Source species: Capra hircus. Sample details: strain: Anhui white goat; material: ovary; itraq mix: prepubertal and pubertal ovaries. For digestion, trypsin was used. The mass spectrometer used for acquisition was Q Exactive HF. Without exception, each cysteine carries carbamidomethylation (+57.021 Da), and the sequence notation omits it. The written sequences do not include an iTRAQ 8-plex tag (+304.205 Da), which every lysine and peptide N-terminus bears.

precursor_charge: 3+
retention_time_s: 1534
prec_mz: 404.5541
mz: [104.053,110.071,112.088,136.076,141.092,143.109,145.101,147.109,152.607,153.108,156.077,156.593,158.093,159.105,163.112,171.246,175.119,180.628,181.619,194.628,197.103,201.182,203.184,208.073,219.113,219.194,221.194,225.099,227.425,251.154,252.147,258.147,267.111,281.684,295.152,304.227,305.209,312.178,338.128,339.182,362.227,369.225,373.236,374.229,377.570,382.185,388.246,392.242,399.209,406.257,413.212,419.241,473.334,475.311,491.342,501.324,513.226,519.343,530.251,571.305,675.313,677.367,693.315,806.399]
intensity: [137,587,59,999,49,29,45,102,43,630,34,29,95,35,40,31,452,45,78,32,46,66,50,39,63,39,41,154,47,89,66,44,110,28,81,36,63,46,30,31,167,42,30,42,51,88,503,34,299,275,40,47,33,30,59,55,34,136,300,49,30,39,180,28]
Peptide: TLYMSHR
Probability correct: 99%
PTMs: only the fixed ones
Calculated mass: 1210.6435 Da
Precursor mass error: -2.5 ppm
Explained intensity: 55%
Backbone bonds with an ion: 6 of 6
Precursor neutral mass: 1210.640 Da
Peak assignments: 104.053 imm(M), 110.071 imm(H), 112.088 imm(R-NH3), 136.076 imm(Y), 156.593 y2 2+, 158.093 y1-NH3, 175.119 y1, 197.103 internal SH-CO, 225.099 internal SH, 295.152 y2-NH3, 312.178 y2, 382.185 y3-NH3, 399.209 y3, 406.257 b1, 513.226 y4-NH3, 519.343 b2, 530.251 y4, 693.315 y5, 806.399 y6